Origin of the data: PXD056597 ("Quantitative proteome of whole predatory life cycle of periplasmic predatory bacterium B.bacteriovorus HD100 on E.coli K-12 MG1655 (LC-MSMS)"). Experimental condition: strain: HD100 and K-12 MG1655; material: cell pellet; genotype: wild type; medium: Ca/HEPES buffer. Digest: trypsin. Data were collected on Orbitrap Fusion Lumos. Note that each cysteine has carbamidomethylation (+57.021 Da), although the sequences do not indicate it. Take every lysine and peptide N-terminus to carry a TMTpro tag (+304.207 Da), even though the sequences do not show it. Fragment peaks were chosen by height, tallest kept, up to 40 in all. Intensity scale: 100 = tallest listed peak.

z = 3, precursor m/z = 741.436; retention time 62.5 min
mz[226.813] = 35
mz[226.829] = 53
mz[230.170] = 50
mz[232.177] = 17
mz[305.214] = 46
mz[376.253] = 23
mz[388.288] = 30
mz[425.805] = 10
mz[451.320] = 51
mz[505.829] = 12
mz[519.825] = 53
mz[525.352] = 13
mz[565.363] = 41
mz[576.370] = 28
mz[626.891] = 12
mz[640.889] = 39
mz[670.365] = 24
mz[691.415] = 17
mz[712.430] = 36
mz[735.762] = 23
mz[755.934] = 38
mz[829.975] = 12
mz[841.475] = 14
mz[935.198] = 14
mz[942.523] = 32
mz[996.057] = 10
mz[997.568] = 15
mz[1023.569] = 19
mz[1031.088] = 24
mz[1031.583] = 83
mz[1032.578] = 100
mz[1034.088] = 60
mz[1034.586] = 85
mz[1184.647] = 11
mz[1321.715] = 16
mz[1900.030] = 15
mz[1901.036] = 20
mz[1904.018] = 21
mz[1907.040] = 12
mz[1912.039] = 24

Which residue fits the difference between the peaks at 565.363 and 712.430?
The gap equals 147.067 and corresponds to phenylalanine (F), which has a residue mass of 147.068.

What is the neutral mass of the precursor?
2221.286 Da, found by subtracting 1.00728 from the m/z and multiplying the difference by 3.

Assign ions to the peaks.
* 305.214 = whole tag
* 376.253 = b(1)
* 451.320 = y(1)
* 519.825 = b(4)^2+
* 565.363 = y(2)
* 576.370 = b(5)^2+
* 640.889 = b(6)^2+
* 691.415 = b(7)^2+
* 712.430 = y(3)
* 735.762 = prec-NH3^3+
* 755.934 = b(8)^2+
* 841.475 = y(4)
* 942.523 = y(5)
* 1184.647 = y(7)

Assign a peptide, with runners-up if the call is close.
1. AKTELETEFNK [0.99]

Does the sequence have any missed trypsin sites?
Yes, 1; the enzyme did not cut after K2.

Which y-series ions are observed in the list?
y1, y2, y3, y4, y5 and y7.

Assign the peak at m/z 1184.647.
m/z: 1184.647 | Ion: y(7) | Description: the last 7 residues (LETEFNK), charge 1+